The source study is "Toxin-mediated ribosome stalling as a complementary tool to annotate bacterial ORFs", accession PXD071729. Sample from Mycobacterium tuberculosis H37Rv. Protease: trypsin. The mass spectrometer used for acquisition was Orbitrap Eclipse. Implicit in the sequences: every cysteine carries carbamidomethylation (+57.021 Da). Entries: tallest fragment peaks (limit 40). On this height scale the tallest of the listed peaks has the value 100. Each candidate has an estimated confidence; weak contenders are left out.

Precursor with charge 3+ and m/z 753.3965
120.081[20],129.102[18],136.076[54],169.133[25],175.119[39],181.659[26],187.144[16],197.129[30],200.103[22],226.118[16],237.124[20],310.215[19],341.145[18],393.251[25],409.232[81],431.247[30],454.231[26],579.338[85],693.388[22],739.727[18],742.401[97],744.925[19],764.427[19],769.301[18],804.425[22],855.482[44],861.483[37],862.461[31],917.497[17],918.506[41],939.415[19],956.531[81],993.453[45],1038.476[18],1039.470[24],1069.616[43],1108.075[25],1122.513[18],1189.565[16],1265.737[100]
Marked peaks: 136.076 (immonium Y), 169.133 (int(PV-CO)), 175.119 (y1), 197.129 (int(PV)), 200.103 (int(AQ)), 237.124 (a2), 310.215 (int(PVL)), 409.232 (y3), 579.338 (y5), 742.401 (y6), 855.482 (y7), 956.531 (y8), 993.453 (b11), 1069.616 (y9), 1189.565 (b13), 1265.737 (y11)
Peptide call: YTGAAQAAGAMPVLTLYGIPHR
ID confidence: 90%
Elemental formula: C102H160N28O28S
Calculated monoisotopic mass: 2257.1678 Da
Precursor mass error: -0.0 ppm
Matched intensity: 60%
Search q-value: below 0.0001
From protein: Glucanase (celA1, Q79G13)
Location: 146-167
Residues the ladder does not order: Y1-M11, P12-V13, G18-I19, P20-H21